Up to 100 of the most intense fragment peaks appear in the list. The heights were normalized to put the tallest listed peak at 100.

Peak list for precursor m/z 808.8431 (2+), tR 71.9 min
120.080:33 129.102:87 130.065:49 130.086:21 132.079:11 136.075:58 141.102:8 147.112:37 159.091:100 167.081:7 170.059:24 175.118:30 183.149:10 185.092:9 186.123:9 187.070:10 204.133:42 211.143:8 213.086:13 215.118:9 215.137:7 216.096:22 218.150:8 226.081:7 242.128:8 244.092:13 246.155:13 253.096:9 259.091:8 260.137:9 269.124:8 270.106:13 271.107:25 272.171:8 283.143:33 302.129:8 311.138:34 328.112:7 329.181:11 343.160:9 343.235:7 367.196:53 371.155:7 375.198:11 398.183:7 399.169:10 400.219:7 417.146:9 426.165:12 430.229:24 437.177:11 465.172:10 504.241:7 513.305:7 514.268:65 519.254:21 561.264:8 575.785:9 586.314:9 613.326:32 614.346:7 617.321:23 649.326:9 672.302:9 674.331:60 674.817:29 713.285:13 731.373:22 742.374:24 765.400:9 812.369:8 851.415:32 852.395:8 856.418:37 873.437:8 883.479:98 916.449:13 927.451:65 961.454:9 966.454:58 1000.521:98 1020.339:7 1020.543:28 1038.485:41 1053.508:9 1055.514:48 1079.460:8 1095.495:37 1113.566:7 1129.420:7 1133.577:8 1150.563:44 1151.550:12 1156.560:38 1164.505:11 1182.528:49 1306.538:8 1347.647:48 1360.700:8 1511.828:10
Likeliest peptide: EGTM[Oxidation]SEDSFIEEAR
Confidence: very likely
Calculated monoisotopic mass: 1615.6672 Da | Precursor error: +2.8 ppm | Share of listed intensity explained: 15% | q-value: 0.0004 | Precursor neutral mass: 1615.672 Da
Ions assigned: 175.118 -> y1 | 246.155 -> y2 | 375.198 -> y3 | 504.241 -> y4 | 617.321 -> y5 | 851.415 -> y7 | 966.454 -> y8 | 1095.495 -> y9 | 1182.528 -> y10 | 187.070 -> b2 | 1164.505 -> y10-H2O | 270.106 -> b3-H2O | 371.155 -> b4-CH4SO | 417.146 -> b4-H2O | 120.080 -> immonium F

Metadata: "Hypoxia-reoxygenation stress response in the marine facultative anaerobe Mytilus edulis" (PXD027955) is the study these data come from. Sample origin: Mytilus edulis. Sample conditions: material: digestive gland mitochondria; extract: phosphoprotein enrichment; treatment: normoxic control. The proteins were cleaved with trypsin. Instrument for these spectra: Q Exactive.